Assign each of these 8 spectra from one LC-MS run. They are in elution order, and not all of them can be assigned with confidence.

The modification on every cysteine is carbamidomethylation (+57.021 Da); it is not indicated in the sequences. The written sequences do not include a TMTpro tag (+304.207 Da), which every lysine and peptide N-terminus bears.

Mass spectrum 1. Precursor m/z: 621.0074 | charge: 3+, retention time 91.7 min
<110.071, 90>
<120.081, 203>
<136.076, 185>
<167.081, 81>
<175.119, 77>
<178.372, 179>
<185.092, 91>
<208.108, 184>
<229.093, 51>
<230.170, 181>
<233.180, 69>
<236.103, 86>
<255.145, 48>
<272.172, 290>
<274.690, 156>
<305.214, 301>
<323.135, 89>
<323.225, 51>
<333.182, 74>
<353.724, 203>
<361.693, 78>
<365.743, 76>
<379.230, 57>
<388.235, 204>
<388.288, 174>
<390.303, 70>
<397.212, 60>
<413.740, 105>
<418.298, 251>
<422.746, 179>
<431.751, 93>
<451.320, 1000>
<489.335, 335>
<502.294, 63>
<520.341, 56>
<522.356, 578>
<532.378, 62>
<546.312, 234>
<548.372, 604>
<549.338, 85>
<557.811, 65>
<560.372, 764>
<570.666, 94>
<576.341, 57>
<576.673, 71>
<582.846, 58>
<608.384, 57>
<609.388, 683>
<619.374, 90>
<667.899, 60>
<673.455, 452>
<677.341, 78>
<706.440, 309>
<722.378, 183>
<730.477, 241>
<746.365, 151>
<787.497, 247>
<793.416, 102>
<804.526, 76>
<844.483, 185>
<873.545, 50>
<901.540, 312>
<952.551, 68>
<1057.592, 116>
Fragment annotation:
* 167.081 = internal-PS-H2O
* 185.092 = internal-PS
* 229.093 = internal-GGN
* 305.214 = whole tag
* 353.724 = y(4) 2+
* 388.235 = y(5)-H3PO4 2+
* 390.303 = a(1)
* 418.298 = b(1)
* 431.751 = y(6)-H3PO4 2+
* 451.320 = y(1)
* 489.335 = b(2)
* 522.356 = y(2)
* 532.378 = a(3)
* 560.372 = b(3)
* 609.388 = y(3)
* 673.455 = b(4)
* 706.440 = y(4)
* 730.477 = b(5)
* 787.497 = b(6)
* 873.545 = a(7)
* 901.540 = b(7)
* 1057.592 = b(9)-H3PO4
Best candidate: LAALGGNSS[Phospho]PSAK [0.95]; LAALGGNS[Phospho]SPSAK [0.05]
Formula: C65[13C]14H136N17[15N]4O27P; Calculated monoisotopic mass: 1860.0003 Da

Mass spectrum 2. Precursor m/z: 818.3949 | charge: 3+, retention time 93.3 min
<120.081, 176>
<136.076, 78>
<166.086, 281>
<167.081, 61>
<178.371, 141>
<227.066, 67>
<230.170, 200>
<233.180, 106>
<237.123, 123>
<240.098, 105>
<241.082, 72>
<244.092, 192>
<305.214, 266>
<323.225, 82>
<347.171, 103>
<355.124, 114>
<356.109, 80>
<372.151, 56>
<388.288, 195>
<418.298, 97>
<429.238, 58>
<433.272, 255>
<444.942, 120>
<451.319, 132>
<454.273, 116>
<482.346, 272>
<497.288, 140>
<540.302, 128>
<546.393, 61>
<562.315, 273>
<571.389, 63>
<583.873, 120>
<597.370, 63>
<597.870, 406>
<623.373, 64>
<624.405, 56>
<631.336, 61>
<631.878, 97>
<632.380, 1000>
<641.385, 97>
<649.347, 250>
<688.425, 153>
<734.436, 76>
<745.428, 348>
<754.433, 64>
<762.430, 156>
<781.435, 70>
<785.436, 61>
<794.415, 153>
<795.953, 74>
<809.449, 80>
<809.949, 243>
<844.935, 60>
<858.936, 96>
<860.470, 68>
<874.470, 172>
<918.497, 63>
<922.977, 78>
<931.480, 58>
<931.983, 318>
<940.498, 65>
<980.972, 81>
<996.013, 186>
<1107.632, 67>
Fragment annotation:
* 120.081 = immonium F
* 166.086 = y(1)
* 237.123 = y(2)
* 244.092 = internal-DQ
* 305.214 = whole tag
* 347.171 = y(3)-H2O
* 372.151 = internal-DQQ
* 433.272 = b(1)
* 546.393 = internal-LK
* 562.315 = b(2)
* 597.870 = b(5) 2+
* 631.336 = b(3)-H2O
* 632.380 = b(6)-H3PO4 2+
* 649.347 = b(3)
* 734.436 = a(4)
* 745.428 = b(8)-H3PO4 2+
* 762.430 = b(4)
* 794.415 = b(8) 2+
* 809.949 = b(9)-H3PO4 2+
* 858.936 = b(9) 2+
* 874.470 = b(10)-H3PO4 2+
* 931.983 = b(11)-H3PO4 2+
* 980.972 = b(11) 2+
* 996.013 = b(12)-H3PO4 2+
Best candidate: QESLKS[Phospho]PEEEDQQAF [0.99]
Formula: C90[13C]14H164N21[15N]4O40P; Calculated monoisotopic mass: 2452.1656 Da; Protein match: Nestin (Nes, Q6P5H2)

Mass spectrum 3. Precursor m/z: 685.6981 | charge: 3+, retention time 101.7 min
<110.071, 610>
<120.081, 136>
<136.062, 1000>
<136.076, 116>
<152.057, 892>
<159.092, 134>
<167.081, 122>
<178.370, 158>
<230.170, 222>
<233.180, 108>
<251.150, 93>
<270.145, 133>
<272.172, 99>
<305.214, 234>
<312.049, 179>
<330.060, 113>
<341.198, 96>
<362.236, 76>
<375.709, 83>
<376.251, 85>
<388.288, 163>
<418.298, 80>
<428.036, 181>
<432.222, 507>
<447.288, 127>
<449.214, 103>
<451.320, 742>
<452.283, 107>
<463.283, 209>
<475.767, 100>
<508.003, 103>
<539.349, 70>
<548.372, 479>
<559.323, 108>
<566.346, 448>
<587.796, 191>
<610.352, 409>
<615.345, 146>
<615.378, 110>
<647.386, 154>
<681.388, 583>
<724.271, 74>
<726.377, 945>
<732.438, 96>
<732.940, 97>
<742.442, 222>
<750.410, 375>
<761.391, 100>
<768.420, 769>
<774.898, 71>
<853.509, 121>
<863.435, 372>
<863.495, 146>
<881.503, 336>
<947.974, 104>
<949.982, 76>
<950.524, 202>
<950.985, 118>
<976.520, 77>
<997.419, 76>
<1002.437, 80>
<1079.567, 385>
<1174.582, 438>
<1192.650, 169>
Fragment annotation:
* 110.071 = immonium H
* 120.081 = immonium F
* 251.150 = internal-LH
* 270.145 = internal-SLS[Dehydrated]
* 305.214 = whole tag
* 362.236 = b(1)
* 432.222 = y(4) 2+
* 449.214 = internal-S[Dehydrated]ELH
* 451.320 = y(1)
* 463.283 = b(2)
* 566.346 = y(2)
* 587.796 = y(7) 2+
* 610.352 = b(3)
* 681.388 = b(4)
* 726.377 = y(3)
* 750.410 = b(5)-H2O
* 768.420 = b(5)
* 853.509 = a(6)
* 863.435 = y(4)
* 863.495 = b(6)-H2O
* 881.503 = b(6)
* 950.524 = b(7)
* 976.520 = y(5)
* 1079.567 = b(8)
* 1174.582 = y(7)
* 1192.650 = b(9)
Best candidate: GTFASLS[Dehydrated]ELHCDK [0.85]
Formula: C78[13C]14H145N19[15N]4O27S; Calculated monoisotopic mass: 2054.0752 Da

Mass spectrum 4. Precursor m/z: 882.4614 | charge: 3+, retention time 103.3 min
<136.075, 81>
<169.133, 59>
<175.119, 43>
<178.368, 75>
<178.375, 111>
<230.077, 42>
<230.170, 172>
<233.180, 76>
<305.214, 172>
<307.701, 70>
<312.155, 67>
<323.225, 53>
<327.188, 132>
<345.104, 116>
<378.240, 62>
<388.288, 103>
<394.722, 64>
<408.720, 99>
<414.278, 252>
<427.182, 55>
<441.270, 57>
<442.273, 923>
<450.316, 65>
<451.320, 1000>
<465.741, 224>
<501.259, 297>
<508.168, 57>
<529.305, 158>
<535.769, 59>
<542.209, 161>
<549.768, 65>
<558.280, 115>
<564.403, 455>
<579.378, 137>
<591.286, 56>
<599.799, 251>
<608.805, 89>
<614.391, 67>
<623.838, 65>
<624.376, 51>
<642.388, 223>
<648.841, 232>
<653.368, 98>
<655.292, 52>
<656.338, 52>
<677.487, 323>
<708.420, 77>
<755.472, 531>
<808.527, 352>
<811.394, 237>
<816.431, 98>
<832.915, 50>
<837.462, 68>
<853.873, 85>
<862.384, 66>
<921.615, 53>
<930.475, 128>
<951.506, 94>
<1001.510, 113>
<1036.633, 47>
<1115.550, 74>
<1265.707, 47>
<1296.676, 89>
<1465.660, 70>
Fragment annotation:
* 136.075 = immonium Y
* 230.077 = internal-NN[Deamidated]
* 305.214 = whole tag
* 327.188 = b(3) 2+
* 345.104 = internal-NN[Deamidated]D
* 408.720 = b(4) 2+
* 414.278 = a(1)
* 442.273 = b(1)
* 451.320 = y(1)
* 465.741 = b(5) 2+
* 501.259 = b(6) 2+
* 508.168 = internal-YNN[Deamidated]D
* 549.768 = b(7)-NH3 2+
* 558.280 = b(7) 2+
* 564.403 = y(2)
* 599.799 = b(8)-H2O 2+
* 608.805 = b(8) 2+
* 653.368 = b(3)
* 677.487 = y(3)
* 808.527 = y(4)
* 816.431 = b(4)
* 853.873 = b(12)-NH3 2+
* 862.384 = b(12) 2+
* 921.615 = y(5)
* 930.475 = b(5)
* 1001.510 = b(6)
* 1036.633 = y(6)
* 1115.550 = b(7)
* 1265.707 = y(8)
Best candidate: HPNYNANTYNN[Deamidated]DIMLIK picked at isotope +1 [0.55]; HPNYNANTYN[Deamidated]NDIMLIK picked at isotope +1 [0.35]
Protein match: trypsin (Prss3b, Q9CPN9)

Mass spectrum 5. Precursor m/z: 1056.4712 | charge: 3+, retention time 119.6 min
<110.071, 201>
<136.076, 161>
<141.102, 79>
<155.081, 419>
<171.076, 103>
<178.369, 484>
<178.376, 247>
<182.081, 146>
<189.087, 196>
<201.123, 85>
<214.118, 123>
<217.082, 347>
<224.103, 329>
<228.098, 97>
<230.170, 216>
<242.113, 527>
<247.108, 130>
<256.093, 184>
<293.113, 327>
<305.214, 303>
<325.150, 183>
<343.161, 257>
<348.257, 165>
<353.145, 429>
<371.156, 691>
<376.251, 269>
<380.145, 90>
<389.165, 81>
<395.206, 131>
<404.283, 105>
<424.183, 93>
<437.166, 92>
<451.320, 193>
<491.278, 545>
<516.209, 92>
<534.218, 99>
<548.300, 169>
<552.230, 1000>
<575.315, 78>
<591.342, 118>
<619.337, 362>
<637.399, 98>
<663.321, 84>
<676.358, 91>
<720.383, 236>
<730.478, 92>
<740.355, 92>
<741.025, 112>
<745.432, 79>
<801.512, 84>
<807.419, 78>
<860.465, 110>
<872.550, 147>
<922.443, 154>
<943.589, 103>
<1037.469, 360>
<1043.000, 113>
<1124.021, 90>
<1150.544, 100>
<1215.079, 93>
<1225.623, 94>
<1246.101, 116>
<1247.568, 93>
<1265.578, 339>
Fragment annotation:
* 110.071 = immonium H
* 136.076 = immonium Y
* 182.081 = y(1)
* 224.103 = internal-PGS-H2O
* 242.113 = internal-PGS
* 293.113 = y(2)-H2O
* 305.214 = whole tag
* 348.257 = a(1)
* 371.156 = internal-PGSE
* 376.251 = b(1)
* 380.145 = y(3)-H2O
* 437.166 = y(4)-H2O
* 491.278 = b(2)
* 534.218 = y(5)-H2O
* 548.300 = b(3)
* 552.230 = y(5)
* 591.342 = a(4)
* 619.337 = b(4)
* 720.383 = b(5)
* 807.419 = b(6)
* 922.443 = b(7)
* 1037.469 = b(8)
* 1124.021 = b(18)-H3PO4 2+
* 1150.544 = b(9)
* 1247.568 = b(10)-H2O
* 1265.578 = b(10)
Best candidate: ADGATSDDLDLHDDRLS[Phospho]YLSAPGSEY [0.75]; ADGATSDDLDLHDDRLSYLS[Phospho]APGSEY [0.20]
Protein match: Tight junction protein 1 (Tjp1, P39447)

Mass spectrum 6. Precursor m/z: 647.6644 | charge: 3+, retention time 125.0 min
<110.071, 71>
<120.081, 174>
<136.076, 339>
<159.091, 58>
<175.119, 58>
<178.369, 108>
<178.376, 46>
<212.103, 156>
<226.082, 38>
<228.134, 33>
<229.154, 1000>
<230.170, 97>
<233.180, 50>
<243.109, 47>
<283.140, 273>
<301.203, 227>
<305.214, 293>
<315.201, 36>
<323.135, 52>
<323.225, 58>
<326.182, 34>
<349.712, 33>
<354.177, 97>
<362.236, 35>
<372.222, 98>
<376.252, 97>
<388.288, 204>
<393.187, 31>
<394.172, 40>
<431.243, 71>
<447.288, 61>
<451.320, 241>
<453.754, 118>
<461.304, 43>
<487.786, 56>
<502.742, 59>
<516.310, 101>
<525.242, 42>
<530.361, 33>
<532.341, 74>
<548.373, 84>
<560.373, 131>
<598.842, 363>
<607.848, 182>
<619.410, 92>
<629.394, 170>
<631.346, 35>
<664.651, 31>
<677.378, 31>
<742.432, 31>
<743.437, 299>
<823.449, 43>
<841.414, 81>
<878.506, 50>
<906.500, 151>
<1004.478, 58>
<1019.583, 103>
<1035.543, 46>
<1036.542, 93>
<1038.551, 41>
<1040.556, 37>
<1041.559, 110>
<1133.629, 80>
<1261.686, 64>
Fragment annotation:
* 136.076 = immonium Y
* 229.154 = y(2)
* 283.140 = internal-PNA
* 305.214 = whole tag
* 354.177 = internal-PNAA
* 376.252 = b(1)
* 447.288 = b(2)
* 516.310 = b(3)-H3PO4
* 629.394 = b(4)-H3PO4
* 743.437 = b(5)-H3PO4
* 841.414 = b(5)
* 906.500 = b(6)-H3PO4
* 1004.478 = b(6)
* 1019.583 = b(7)-H3PO4
* 1133.629 = b(8)-H3PO4
* 1261.686 = b(9)-H3PO4
Best candidate: AAS[Phospho]LNYLNQPNAAPL [0.99]
Formula: C77[13C]7H135N20[15N]2O28P; Calculated monoisotopic mass: 1939.9729 Da; Protein match: Kinesin light chain 4 (Klc4, Q9DBS5)

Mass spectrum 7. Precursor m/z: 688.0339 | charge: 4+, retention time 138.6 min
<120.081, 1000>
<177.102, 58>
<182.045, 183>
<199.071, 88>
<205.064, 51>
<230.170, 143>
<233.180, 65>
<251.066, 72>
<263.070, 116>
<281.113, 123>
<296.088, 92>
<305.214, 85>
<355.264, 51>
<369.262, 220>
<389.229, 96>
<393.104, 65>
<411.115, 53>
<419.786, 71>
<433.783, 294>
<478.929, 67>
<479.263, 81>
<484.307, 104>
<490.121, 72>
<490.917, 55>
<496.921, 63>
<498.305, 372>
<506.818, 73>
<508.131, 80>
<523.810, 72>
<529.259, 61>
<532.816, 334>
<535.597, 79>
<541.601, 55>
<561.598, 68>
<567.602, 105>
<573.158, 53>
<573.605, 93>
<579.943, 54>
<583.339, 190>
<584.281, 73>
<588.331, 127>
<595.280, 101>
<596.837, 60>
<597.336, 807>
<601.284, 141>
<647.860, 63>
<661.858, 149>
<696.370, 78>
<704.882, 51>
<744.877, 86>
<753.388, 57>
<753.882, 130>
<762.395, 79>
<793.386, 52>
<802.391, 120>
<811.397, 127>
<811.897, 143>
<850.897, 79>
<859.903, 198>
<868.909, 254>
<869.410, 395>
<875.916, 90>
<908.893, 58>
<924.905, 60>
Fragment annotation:
* 120.081 = immonium F
* 281.113 = y(2)
* 305.214 = whole tag
* 369.262 = b(1) 2+
* 433.783 = b(2) 2+
* 498.305 = b(3) 2+
* 532.816 = b(4)-H3PO4 2+
* 597.336 = b(5)-H3PO4 2+
* 661.858 = b(6)-H3PO4 2+
* 924.905 = b(10)-H3PO4 2+
Best candidate: KEES[Phospho]EES[Phospho]EDDM[Oxidation]GFGLFD picked at isotope +1 [0.99]
Formula: C98[13C]14H170N20[15N]4O49P2S; Calculated monoisotopic mass: 2747.1096 Da; Protein match: Large ribosomal subunit protein P1 (Rplp1, P47955)

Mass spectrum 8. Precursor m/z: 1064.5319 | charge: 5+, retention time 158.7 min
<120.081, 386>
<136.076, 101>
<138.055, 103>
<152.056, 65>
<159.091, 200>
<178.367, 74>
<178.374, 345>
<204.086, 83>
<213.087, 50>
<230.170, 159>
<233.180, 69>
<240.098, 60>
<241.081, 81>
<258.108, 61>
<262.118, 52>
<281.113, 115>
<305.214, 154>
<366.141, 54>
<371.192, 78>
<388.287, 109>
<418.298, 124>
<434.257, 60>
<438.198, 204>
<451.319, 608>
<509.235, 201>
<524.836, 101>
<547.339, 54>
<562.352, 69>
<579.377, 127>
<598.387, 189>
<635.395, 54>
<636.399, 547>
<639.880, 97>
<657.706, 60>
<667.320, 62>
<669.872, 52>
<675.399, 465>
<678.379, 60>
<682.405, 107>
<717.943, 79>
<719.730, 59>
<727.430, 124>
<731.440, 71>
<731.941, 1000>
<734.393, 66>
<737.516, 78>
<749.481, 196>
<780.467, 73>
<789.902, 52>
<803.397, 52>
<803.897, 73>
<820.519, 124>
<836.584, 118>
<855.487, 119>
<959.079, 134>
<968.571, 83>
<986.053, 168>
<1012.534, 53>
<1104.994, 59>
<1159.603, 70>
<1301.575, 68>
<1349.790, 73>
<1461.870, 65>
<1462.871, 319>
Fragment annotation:
* 136.076 = immonium Y
* 159.091 = immonium W
* 213.087 = internal-PD
* 240.098 = internal-EQ-H2O
* 258.108 = internal-EQ
* 305.214 = whole tag
* 371.192 = internal-LEGA
* 438.198 = internal-PPQD
* 451.319 = y(1)
* 509.235 = internal-PPQDA
* 524.836 = b(4) 2+
* 562.352 = y(2)-NH3
* 579.377 = y(2)
* 636.399 = y(3)
* 639.880 = b(6) 2+
* 675.399 = b(7) 2+
* 731.941 = b(8) 2+
* 737.516 = b(1)
* 749.481 = y(4)
* 780.467 = b(9) 2+
* 820.519 = y(5)
* 836.584 = b(2)
* 986.053 = b(13) 2+
* 1349.790 = b(7)
* 1462.871 = b(8)
Best candidate: KVPDTEALPPQDAWLYEAGDSLHS[Phospho]CLEGAEAEEQAALGQK picked at isotope +2 [0.35]; KVPDTEALPPQDAWLYEAGDS[Phospho]LHSCLEGAEAEEQAALGQK picked at isotope +2 [0.35]; KVPDTEALPPQDAWLY[Phospho]EAGDSLHSCLEGAEAEEQAALGQK picked at isotope +2 [0.15]
Protein match: Lysine-rich nucleolar protein 1 (Knop1, Q9Z2Q2)

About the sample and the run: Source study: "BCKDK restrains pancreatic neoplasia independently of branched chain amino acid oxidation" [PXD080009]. In terms of species, the sample is from Mus musculus. Mouse pancreas tissue from a KRAS G12D PanIN model was analysed to study the role of BCKDK and BCKDH complex loss in pancreatic neoplasia. Phosphopeptides were enriched and quantified with TMT 16-plex labelling. The sample: material: pancreas tissue; extract: phosphopeptide enrichment (Fe-NTA). Enzymatic digestion was performed using trypsin. Fragmentation by HCD; spectra measured on Orbitrap Fusion Lumos.